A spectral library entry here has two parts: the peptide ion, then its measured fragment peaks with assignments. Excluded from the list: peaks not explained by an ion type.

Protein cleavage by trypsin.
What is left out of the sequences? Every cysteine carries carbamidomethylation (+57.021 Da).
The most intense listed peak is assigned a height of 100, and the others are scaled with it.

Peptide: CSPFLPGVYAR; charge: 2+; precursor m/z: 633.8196
120.0810	16	immonium F
133.0431	5	a1
136.0757	16	immonium Y
155.0816	3	int(PG)
175.1190	9	y1
217.1335	23	int(PF-CO)
220.0749	18	a2
235.1055	4	int(YA)
245.1285	37	int(PF)
248.0699	10	b2
254.1501	3	int(PGV)
327.1124	3	b3-H2O
331.6847	3	y6++
332.1576	3	int(SPF)
345.1217	3	b3
358.2124	9	int(PFL)
388.2250	2	y7++
391.1979	6	int(GVYA)
409.2189	2	y3
464.1944	4	a4
488.2498	2	int(PGVYA)
492.1907	4	b4
565.3084	4	y5
645.3345	5	y6-NH3
662.3615	100	y6
775.4458	18	y7
922.5135	11	y8
1019.5667	40	y9
Est. probability: 0.99